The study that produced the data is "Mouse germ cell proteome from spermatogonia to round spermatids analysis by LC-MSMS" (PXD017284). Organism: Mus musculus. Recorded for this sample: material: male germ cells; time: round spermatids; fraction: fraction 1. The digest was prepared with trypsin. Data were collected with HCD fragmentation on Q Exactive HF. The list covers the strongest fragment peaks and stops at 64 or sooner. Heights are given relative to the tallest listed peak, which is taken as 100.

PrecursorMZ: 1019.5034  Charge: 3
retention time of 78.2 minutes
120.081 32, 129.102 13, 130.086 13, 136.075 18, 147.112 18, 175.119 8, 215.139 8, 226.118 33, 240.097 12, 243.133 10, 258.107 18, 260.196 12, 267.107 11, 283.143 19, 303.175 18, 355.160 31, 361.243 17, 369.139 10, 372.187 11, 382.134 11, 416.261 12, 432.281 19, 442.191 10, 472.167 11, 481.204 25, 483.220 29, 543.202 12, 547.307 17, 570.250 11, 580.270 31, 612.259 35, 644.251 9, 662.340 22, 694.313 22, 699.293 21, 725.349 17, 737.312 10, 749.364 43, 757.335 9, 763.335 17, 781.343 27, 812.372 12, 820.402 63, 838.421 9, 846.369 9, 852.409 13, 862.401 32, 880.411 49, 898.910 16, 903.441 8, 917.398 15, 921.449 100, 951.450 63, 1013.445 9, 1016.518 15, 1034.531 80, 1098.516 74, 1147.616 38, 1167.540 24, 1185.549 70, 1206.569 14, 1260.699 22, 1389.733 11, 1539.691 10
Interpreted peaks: 147.112 (y1 +K), 260.196 (y2 +I), 361.243 (y3 +T), 432.281 (y4 +A), 547.307 (y5 +D), 662.340 (y6 +D), 749.364 (y7 +S), 820.402 (y8 +A), 921.449 (y9 +T), 1034.531 (y10 +L), 1147.616 (y11 +L), 1260.699 (y12 +L), 1389.733 (y13 +E), 267.107 (b2 +HE), 382.134 (b3 +D), 481.204 (b4 +V), 580.270 (b5 +V), 694.313 (b6 +N), 781.343 (b7 +S), 880.411 (b8 +V), 951.450 (b9 +A), 1098.516 (b10 +F), 1185.549 (b11 +S), 1539.691 (b14 +PQE), 898.910 (b16²⁺ +QE), 129.102 (y1-H2O), 130.086 (y1-NH3), 903.441 (y9-H2O), 1016.518 (y10-H2O), 763.335 (b7-H2O), 862.401 (b8-H2O), 1167.540 (b11-H2O), 215.139 (internal LT), 226.118 (internal PQ), 240.097 (internal QE-H2O), 243.133 (internal EL), 258.107 (internal QE), 355.160 (internal PQE), 372.187 (internal NSVA), 442.191 (internal SPQE), 483.220 (internal PQEQ), 612.259 (internal PQEQE), 725.349 (internal PQEQEL), 120.081 (immonium F)
Assignment: HEDVVNSVAFSPQEQELLLTASDDATIK (near certain)
Monoisotopic mass: 3055.4986 Da
Share of listed intensity explained: 83%
Bonds covered: 24 of 27
Protein match: F-box/WD repeat-containing protein 5 (Fbxw5, Q9QXW2)
Location: 512-539
Protein's organism: Mus musculus
Measured neutral mass: 3055.488 Da
Residues the ladder does not order: H1-E2, P12-E14